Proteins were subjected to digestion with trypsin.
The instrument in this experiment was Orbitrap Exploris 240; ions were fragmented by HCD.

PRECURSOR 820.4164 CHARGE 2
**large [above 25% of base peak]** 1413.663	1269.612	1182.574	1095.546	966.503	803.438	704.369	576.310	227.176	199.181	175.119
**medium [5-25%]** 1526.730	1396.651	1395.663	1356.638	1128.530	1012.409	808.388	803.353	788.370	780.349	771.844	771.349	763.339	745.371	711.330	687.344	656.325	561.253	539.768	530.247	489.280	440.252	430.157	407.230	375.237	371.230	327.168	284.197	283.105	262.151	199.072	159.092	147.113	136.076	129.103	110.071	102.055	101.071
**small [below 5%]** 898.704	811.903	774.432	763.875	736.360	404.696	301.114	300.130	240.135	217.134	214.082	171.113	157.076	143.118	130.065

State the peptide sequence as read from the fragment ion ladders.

Precursor m/z 820.4164 at 2+ works out to 1638.818 Da neutral mass.

The y ladder begins at 19.018 (water plus a proton) and is read from the C-terminus:
y1 175.119: +156.101 = R
y2 262.151: +87.032 = S
y3 375.237: +113.086 = L/I
y4 489.280: +114.043 = N
y5 576.310: +87.030 = S
y6 704.369: +128.059 = Q
y7 803.438: +99.069 = V
y8 966.503: +163.065 = Y
y9 1095.546: +129.043 = E
y10 1182.574: +87.028 = S
y11 1269.612: +87.038 = S
y12 1356.638: +87.026 = S
y13 1413.663: +57.025 = G
Between the last y ion and the whole peptide (MH+): 226.16 = maybe L/I + L/I

In the b series, reading runs from the N-terminus and begins at a proton (1.007):
b2 227.176: +226.169 = maybe L/I + L/I
b3 284.197: +57.021 = G
b4 371.230: +87.033 = S

What the steps support is [gap 226.169]GSSSEYVQSNLSR; they leave the rest open. Mass does not tell L from I, so L stands for either.

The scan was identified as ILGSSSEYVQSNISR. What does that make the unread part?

IL accounts for the 226.169 gap (calc. 226.168).
Calculated mass 1638.821 Da; observed 1638.818 Da.

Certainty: 99%
Peak labels: {"y1": 175.119, "y2": 262.151, "y3": 375.237, "y4": 489.280, "y5": 576.310, "y6": 704.369, "y7": 803.438, "y8": 966.503, "y9": 1095.546, "y10": 1182.574, "y11": 1269.612, "y12": 1356.638, "y13": 1413.663, "y14^2+": 763.875, "b2": 227.176, "b3": 284.197, "b4": 371.230, "y6-NH3": 687.344, "y9-NH3^2+": 539.768, "y13-H2O": 1395.663, "b5-H2O": 440.252, "b7-H2O": 656.325, "a2": 199.181, "prec-NH3^2+": 811.903, "int LG-CO": 143.118, "int LG": 171.113, "immonium Q": 101.071, "immonium E": 102.055, "immonium Y": 136.076}